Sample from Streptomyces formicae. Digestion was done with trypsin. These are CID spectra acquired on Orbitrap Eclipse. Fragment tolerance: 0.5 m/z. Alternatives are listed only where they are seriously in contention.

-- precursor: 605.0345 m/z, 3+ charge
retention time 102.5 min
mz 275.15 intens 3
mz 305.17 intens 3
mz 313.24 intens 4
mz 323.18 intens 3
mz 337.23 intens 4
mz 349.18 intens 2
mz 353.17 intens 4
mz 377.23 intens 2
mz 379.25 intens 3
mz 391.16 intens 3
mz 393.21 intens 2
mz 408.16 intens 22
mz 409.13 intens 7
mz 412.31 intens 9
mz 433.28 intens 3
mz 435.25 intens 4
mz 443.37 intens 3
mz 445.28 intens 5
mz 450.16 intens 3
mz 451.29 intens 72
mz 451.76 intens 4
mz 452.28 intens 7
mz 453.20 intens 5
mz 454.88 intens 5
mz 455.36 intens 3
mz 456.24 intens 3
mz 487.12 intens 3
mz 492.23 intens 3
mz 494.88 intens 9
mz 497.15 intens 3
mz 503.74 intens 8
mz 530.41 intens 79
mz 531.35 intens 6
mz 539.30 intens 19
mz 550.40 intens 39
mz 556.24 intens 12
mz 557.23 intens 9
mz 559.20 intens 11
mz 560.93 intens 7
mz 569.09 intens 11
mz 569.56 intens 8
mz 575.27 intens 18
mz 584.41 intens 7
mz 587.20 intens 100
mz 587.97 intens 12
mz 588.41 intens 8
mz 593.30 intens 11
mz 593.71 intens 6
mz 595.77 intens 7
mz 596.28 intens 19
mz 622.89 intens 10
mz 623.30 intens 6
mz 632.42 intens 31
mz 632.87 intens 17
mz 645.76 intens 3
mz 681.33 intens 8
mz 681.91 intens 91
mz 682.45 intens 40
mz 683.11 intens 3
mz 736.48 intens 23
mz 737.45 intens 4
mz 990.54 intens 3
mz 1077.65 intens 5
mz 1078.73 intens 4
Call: (+304.21)-LTAAMLTAWVK(+304.21) (prob. 0.90)
Formula: C72[13C]14H143N15[15N]4O20S | Precursor error: -0.7 ppm | Matched intensity: 46% | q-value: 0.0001 | Source protein: Transcriptional regulator, TetR family (KY5_1057c, A0A291Q3L1) | Residues: 113-123 | Protein's organism: Streptomyces formicae | Measured neutral mass: 1812.082 Da | Order taken from the database: L1-L6
Explained peaks: 433.28 = y1-H2O, 451.29 = y1, 454.88 = y5++, 494.88 = b7-H2O++, 503.74 = b7++, 530.41 = b8-H2O++, 539.30 = b8++, 550.40 = y2, 632.42 = b9++, 681.91 = b10++, 736.48 = y3, 737.45 = y3 isotope, 1077.65 = b8, 1078.73 = b8 isotope